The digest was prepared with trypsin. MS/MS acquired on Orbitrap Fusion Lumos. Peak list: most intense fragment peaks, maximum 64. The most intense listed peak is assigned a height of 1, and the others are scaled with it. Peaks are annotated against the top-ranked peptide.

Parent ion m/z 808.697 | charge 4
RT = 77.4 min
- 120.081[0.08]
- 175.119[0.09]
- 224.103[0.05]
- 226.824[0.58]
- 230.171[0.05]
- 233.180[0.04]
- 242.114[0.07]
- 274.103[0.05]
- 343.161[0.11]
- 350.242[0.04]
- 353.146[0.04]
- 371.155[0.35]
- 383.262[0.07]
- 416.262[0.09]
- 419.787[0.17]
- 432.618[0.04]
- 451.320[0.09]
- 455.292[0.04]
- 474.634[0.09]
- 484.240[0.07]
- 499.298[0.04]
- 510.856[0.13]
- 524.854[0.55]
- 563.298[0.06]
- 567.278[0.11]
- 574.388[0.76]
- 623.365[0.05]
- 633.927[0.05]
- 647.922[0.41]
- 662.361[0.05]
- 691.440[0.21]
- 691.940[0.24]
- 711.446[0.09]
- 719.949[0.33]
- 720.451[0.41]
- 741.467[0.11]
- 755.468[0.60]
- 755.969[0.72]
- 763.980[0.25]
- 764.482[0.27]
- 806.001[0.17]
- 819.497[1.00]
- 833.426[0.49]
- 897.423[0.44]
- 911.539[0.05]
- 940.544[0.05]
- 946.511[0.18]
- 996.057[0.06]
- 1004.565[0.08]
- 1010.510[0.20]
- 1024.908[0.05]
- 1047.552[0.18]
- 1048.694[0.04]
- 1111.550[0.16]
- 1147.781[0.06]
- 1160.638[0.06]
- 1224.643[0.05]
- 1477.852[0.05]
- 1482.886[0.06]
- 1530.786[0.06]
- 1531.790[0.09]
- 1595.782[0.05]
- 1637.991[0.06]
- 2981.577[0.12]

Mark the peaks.
y1+ (175.119) | y4+ (416.262) | y5+ (563.298) | y8+ (897.423) | y9+ (1010.510) | y10+ (1111.550) | y11+ (1224.643) | b2++ (419.787) | b4+ (1048.694) | b4++ (524.854) | b5++ (574.388) | b6++ (647.922) | b7++ (691.440) | b8++ (719.949) | b9++ (755.468) | b10+ (1637.991) | b10++ (819.497) | b12++ (911.539) | b14++ (1004.565) | y5-CH4SO+ (499.298) | y6-CH4SO+ (662.361) | y8-CH4SO+ (833.426) | y9-CH4SO+ (946.511) | y10-CH4SO+ (1047.552) | y11-CH4SO+ (1160.638) | y15-CH4SO+ (1530.786) | b14-NH3++ (996.057) | int. PSG-H2O (224.103) | int. PSG (242.114) | int. SGE (274.103) | int. PSGE (371.155) | int. PSGEL (484.240) | immonium F (120.081) | b7++ isotope (691.940) | b8++ isotope (720.451) | b9++ isotope (755.969) | y15-CH4SO+ isotope (1531.790)

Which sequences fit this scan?
1. (+304.21)-TK(+304.21)PIVFSGAQPSGELTIGNYM(+15.99)GALR, 99%

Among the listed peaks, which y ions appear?
y1, y4, y5, y8, y9, y10 and y11.